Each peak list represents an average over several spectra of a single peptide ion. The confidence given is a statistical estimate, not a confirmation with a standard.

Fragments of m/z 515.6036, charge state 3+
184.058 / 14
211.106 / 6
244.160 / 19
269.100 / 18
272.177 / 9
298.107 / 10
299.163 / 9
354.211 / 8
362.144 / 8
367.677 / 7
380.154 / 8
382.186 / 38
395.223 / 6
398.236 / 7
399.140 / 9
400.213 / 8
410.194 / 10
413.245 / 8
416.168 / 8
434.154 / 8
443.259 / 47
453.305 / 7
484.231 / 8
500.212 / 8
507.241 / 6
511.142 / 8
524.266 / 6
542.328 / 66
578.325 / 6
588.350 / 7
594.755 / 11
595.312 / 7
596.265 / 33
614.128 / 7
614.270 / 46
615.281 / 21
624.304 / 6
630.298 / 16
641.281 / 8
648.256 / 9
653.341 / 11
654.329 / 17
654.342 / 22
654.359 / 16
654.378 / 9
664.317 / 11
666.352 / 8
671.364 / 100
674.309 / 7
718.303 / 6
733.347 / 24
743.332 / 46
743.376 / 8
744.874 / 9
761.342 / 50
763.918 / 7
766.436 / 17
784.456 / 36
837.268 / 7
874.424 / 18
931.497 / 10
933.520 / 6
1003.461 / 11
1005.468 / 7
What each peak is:
- 244.16: y2
- 443.26: y4
- 542.33: y5
- 671.36: y6
- 784.46: y7
- 931.50: y8
- 269.10: b2
- 382.19: b3
- 614.27: b5
- 761.34: b6
- 874.42: b7
- 1003.46: b8
- 354.21: y3-H2O
- 653.34: y6-H2O
- 654.34: y6-NH3
- 766.44: y7-H2O
- 596.27: b5-H2O
- 743.33: b6-H2O
- 733.35: a6
- 299.16: int(VAQ)
- 362.14: int(MTF-H2O)
- 380.15: int(MTF)
- 615.28: b5 M+1
Peptide call: MHLMTFLEVAQPK
Confidence: very strong, 99%
Modified residues: none
Chemical formula: C70H113N17O18S2
Calculated mass: 1543.7891 Da
Matched intensity: 66%
Bond coverage: 8 of 12
Stretches of unproven order: M1-H2, M4-T5, A10-Q11, P12-K13

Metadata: Source species: Zea mays. Precursors were fragmented using CID.